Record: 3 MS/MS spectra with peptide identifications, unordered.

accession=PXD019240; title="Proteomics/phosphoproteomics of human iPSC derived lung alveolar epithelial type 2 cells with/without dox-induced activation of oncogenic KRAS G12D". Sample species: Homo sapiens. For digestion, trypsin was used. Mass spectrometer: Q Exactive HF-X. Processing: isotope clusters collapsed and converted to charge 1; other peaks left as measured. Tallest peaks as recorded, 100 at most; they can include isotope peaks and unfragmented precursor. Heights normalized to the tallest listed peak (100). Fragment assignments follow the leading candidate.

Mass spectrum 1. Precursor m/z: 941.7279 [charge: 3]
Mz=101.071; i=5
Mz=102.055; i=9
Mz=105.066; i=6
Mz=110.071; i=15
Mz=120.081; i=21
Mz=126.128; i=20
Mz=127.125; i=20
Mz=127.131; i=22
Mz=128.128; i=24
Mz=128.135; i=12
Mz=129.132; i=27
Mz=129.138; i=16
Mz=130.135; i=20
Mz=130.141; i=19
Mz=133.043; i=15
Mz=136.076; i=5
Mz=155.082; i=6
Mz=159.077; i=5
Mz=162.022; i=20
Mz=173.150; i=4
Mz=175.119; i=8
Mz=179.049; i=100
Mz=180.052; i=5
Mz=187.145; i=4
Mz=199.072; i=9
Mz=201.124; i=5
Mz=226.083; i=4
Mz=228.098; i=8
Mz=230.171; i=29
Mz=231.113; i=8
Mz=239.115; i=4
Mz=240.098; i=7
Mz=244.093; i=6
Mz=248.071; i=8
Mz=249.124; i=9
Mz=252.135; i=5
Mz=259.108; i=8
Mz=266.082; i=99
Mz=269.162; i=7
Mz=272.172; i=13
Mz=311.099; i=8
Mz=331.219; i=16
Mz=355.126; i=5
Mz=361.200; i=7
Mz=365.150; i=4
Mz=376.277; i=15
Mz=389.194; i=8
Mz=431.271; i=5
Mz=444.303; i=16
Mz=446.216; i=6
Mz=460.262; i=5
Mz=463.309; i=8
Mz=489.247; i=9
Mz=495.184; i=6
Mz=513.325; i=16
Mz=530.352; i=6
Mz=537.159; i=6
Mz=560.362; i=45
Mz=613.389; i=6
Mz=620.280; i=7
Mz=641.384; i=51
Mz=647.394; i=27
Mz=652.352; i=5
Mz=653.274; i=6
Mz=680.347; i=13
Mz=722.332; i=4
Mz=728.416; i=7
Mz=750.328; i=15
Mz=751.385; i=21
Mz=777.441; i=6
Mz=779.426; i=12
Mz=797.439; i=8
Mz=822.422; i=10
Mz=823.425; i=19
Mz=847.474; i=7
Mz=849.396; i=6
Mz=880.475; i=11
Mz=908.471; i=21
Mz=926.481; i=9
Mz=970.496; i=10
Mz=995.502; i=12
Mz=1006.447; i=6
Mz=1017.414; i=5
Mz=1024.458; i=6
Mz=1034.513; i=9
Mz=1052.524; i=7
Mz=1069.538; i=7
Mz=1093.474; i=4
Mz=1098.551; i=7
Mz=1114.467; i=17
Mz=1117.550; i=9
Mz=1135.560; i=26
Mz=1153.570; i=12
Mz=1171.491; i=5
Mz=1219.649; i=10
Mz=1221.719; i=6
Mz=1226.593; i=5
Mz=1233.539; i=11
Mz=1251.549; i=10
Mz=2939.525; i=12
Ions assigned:
y1: 376.277
y2: 463.309
y3: 560.362
y4: 647.394
y6: 847.474
b1: 331.219
b2: 460.262
b4: 680.347
b5: 751.385
b6: 822.422
b9: 1226.593
y3-17^2+: 272.172
a4: 652.352
Q immonium: 101.071
E immonium: 102.055
F immonium: 120.081
Y immonium: 136.076
tag ion: 230.171
reporter ion: 126.128
reporter ion: 127.125
reporter ion: 127.131
reporter ion: 128.128
reporter ion: 128.135
reporter ion: 129.132
reporter ion: 129.138
reporter ion: 130.135
reporter ion: 130.141
Hits: {"[TMT6plex]-TEGYAAFQEDS[Phospho]S[Phospho]GDEAESPSK[TMT6plex]": 0.99}
Modifications: a TMT 6/10/11-plex tag on the N-terminus, phosphorylation on S11, phosphorylation on S12 and a TMT 6/10/11-plex tag on K21
Elemental formula: C107[13C]8H175N25[15N]2O51P2
Explained intensity: 34%
Measured neutral mass: 2822.162 Da
Residues whose order the peaks leave open: G3-Y4, F7-E9, D10-E15, A16-E17

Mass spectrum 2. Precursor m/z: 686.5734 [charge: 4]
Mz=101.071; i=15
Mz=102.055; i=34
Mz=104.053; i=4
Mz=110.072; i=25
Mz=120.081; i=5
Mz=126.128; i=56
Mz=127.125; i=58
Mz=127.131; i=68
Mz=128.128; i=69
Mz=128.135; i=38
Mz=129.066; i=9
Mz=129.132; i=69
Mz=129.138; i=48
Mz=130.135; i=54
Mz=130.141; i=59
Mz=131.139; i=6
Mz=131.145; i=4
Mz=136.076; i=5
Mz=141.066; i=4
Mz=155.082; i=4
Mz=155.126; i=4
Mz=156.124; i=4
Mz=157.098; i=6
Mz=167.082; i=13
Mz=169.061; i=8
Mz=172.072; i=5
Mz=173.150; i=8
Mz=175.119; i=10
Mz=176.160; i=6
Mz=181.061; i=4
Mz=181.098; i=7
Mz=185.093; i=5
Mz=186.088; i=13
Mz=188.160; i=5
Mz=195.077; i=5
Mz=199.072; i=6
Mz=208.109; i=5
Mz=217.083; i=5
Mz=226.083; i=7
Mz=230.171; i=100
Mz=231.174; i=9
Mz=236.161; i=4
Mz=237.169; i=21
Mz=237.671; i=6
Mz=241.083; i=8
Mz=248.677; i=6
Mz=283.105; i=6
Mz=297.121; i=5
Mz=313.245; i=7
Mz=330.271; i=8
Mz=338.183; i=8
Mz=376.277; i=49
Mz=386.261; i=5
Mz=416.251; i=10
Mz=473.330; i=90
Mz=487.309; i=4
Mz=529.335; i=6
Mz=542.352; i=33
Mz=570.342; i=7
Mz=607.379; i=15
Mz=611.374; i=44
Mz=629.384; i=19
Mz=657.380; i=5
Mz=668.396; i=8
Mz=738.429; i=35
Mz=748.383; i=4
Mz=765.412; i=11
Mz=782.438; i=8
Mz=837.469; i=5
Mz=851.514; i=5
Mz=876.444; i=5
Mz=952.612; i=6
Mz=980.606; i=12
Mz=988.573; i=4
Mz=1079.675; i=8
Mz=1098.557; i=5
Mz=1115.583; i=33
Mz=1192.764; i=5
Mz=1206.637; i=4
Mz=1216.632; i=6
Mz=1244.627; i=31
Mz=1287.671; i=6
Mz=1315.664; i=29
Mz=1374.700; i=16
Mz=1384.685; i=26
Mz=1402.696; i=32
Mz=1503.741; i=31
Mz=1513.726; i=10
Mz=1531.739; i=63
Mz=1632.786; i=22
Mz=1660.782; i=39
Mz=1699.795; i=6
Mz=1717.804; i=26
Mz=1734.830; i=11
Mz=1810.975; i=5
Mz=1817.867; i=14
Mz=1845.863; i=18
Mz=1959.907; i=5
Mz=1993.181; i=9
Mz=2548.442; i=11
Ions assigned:
y1: 376.277
y2: 473.330
y2^2+: 237.169
b1: 416.251
b2: 529.335
b8: 1115.583
b9: 1244.627
b10: 1315.664
b11: 1402.696
b12: 1531.739
b13: 1660.782
b14: 1717.804
b15: 1845.863
b16: 1959.907
y3-98: 542.352
y4-98: 629.384
b8-17: 1098.557
b11-18: 1384.685
b12-18: 1513.726
b14-18: 1699.795
a9: 1216.632
a10: 1287.671
a11: 1374.700
a12: 1503.741
a13: 1632.786
a15: 1817.867
NG internal: 172.072
GQ internal: 186.088
SE-18 internal: 199.072
SE internal: 217.083
Q immonium: 101.071
E immonium: 102.055
tag ion: 230.171
reporter ion: 126.128
reporter ion: 127.125
reporter ion: 127.131
reporter ion: 128.128
reporter ion: 128.135
reporter ion: 129.132
reporter ion: 129.138
reporter ion: 130.135
reporter ion: 130.141
reporter ion: 131.139
reporter ion: 131.145
tag ion iso1: 231.174
y2^2+ iso1: 237.671
Hits: {"[TMT6plex]-WLNSGRGDEASEEGQNGSS[Phospho]PK[TMT6plex]": 0.95}
Modifications: a TMT 6/10/11-plex tag on the N-terminus, phosphorylation on S19 and a TMT 6/10/11-plex tag on K21
Elemental formula: C105[13C]8H178N31[15N]2O44P
Explained intensity: 76%
Measured neutral mass: 2742.264 Da
Residues whose order the peaks leave open: N3-D8, G17-S19

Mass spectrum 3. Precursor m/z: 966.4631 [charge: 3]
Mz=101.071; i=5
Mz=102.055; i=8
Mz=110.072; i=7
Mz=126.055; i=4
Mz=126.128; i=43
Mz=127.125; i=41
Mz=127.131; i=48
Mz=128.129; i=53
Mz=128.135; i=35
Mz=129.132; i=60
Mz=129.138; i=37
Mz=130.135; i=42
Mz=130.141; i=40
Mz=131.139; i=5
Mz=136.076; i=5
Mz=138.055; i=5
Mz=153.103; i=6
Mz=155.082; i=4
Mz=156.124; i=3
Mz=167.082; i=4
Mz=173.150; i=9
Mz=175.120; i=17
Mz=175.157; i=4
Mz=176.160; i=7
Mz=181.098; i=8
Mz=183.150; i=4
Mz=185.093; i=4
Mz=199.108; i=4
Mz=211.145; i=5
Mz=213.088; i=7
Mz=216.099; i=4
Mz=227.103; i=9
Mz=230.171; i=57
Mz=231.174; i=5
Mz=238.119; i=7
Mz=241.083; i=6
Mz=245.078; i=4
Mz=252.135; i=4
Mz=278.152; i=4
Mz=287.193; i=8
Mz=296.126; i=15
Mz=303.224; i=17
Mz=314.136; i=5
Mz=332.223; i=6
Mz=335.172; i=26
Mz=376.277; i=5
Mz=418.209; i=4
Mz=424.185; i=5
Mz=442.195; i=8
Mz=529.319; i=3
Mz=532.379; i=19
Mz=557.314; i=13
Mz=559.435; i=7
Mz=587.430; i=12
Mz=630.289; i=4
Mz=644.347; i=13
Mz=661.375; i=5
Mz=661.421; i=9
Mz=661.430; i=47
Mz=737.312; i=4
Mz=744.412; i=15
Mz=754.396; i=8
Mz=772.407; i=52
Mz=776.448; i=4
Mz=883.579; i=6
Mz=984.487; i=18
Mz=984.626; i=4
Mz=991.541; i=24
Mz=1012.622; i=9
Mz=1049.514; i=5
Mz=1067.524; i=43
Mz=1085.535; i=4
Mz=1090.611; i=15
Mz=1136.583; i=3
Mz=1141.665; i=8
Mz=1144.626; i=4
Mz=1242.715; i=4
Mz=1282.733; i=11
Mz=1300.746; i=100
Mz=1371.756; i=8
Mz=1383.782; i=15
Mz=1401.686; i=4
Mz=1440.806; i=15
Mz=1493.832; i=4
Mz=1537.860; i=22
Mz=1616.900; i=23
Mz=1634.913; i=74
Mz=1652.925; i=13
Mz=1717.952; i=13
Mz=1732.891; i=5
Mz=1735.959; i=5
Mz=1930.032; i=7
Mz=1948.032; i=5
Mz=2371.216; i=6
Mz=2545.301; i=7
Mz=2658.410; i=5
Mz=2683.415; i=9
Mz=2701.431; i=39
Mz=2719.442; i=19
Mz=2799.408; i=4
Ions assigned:
y1: 175.120
y2: 532.379
y3: 661.421
y4: 776.448
y6: 991.541
y7: 1090.611
y9: 1300.746
y13: 1732.891
b3: 557.314
b4: 644.347
b5: 772.407
b7: 984.487
y9-18: 1282.733
y10-98: 1383.782
y11-98: 1440.806
y12-98: 1537.860
y13-98: 1634.913
b5-18: 754.396
b8-98: 1067.524
a1: 303.224
a3: 529.319
a5: 744.412
PG internal: 155.082
PL-28 internal: 183.150
PD-28 internal: 185.093
PE-28 internal: 199.108
PL internal: 211.145
PD internal: 213.088
SQ internal: 216.099
PE internal: 227.103
DE internal: 245.078
PPG internal: 252.135
PES-18 internal: 296.126
PES internal: 314.136
PESQ internal: 442.195
Q immonium: 101.071
E immonium: 102.055
tag ion: 230.171
reporter ion: 126.128
reporter ion: 127.125
reporter ion: 127.131
reporter ion: 128.129
reporter ion: 128.135
reporter ion: 129.132
reporter ion: 129.138
reporter ion: 130.135
reporter ion: 130.141
reporter ion: 131.139
tag ion iso1: 231.174
Hits: {"[TMT6plex]-TPESQPDT[Phospho]PPGT[Phospho]PLVSQDEK[TMT6plex]R": 0.99}
Modifications: a TMT 6/10/11-plex tag on the N-terminus, phosphorylation on T8, phosphorylation on T12 and a TMT 6/10/11-plex tag on K20
Elemental formula: C112[13C]8H197N29[15N]2O47P2
Explained intensity: 71%
Measured neutral mass: 2896.367 Da
Residues whose order the peaks leave open: T1-E3, P6-D7, P9-T12, P13-L14, S16-Q17